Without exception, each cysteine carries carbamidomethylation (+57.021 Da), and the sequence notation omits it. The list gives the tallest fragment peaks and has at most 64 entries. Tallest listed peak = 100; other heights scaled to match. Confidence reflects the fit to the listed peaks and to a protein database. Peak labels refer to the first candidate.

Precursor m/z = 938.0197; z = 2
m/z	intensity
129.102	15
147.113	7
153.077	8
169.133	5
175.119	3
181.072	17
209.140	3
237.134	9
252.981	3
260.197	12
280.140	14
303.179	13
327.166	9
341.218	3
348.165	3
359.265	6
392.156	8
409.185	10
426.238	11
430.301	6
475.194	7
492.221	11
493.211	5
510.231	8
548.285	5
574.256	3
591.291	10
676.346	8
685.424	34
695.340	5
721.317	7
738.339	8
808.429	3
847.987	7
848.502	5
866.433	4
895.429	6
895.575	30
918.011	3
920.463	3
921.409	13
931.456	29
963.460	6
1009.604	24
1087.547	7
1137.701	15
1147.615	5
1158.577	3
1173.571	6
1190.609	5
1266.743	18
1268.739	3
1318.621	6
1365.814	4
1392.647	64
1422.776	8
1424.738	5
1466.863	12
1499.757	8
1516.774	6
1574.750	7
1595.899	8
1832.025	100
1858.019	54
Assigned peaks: 129.102 (y1-H2O) | 147.113 (y1) | 153.077 (a1) | 181.072 (b1) | 260.197 (y2) | 280.140 (b2) | 327.166 (internal PSAA) | 359.265 (y3) | 409.185 (b3) | 426.238 (internal PSAAV) | 430.301 (y4) | 492.221 (b4-H2O) | 510.231 (b4) | 591.291 (b5-H2O) | 685.424 (y7) | 738.339 (b6) | 808.429 (b15++) | 847.987 (y16++) | 866.433 (b7) | 963.460 (b8-NH3) | 1009.604 (y10) | 1137.701 (y11) | 1190.609 (b10) | 1266.743 (y12) | 1365.814 (y13) | 1466.863 (y14) | 1499.757 (b14-NH3) | 1516.774 (b14) | 1595.899 (y15)
Potential peptides:
1. (carb)-HVETVEKNPLPSAAVLK [probable, 90%]
Mods: carbamylation on the N-terminus; Elemental formula: C83H139N23O26; Theoretical neutral mass: 1874.0262 Da; Explained intensity: 41%; Bond coverage: 12 of 16; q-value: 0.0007; Organism: Nematostella vectensis; Observed mass: 1874.025 Da; Residues the ladder does not order: N8-L10, P11-A13

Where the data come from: Source organism: Nematostella vectensis. The protein sample was treated with trypsin for digestion. The spectra were recorded on Q Exactive. These are deconvoluted peaks, so an ion of higher charge, the precursor included, can appear at its 1+ m/z.